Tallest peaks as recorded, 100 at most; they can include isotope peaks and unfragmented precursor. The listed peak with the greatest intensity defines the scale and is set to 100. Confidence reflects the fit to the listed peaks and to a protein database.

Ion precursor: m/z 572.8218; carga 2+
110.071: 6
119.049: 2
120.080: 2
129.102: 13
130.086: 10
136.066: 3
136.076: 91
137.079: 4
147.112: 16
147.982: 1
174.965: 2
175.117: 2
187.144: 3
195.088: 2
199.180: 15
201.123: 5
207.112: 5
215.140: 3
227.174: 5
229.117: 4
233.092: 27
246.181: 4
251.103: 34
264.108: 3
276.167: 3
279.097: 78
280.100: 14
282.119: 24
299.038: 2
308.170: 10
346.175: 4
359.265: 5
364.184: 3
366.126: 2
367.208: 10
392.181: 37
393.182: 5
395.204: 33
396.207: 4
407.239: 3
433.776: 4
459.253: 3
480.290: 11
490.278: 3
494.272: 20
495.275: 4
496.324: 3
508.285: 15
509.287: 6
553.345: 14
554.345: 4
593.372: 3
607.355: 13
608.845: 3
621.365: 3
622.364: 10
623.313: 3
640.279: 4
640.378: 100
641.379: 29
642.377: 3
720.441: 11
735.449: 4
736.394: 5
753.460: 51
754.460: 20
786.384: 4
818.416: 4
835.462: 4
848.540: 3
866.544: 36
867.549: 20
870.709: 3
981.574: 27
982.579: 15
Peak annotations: 147.112 y1; 246.181 y2; 359.265 y3; 496.324 y4; 553.345 y5; 640.378 y6; 753.460 y7; 866.544 y8; 433.776 y8++; 981.574 y9; 279.097 b2; 392.181 b3; 786.384 b7; 129.102 y1-H2O; 130.086 y1-NH3; 622.364 y6-H2O; 735.449 y7-H2O; 848.540 y8-H2O; 251.103 a2; 364.184 a3; 195.088 int GH; 199.180 int LL-CO; 201.123 int LS; 227.174 int LL; 229.117 int DL; 264.108 int SGH-H2O; 282.119 int SGH; 308.170 int GHI; 395.204 int LSGH; 407.239 int GHIV; 110.071 immonium H; 136.076 immonium Y; 137.079 immonium Y isotope; 280.100 b2 isotope; 393.182 b3 isotope; 396.207 int LSGH isotope; 554.345 y5 isotope; 641.379 y6 isotope; 754.460 y7 isotope; 867.549 y8 isotope; 982.579 y9 isotope
Possible identities:
1. YDLLSGHIVK (99%)
Molecular formula: C53H85N13O15; Calculated mass: 1143.6288 Da; Precursor mass error: +0.2 ppm; Protein: DDB1- and CUL4-associated factor 11 (DCAF11, Q8TEB1); Protein positions: 468-477; Protein's organism: Homo sapiens; Observed mass: 1143.629 Da; Residues the ladder does not order: none

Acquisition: Source organism: Homo sapiens. Dissociation method: HCD.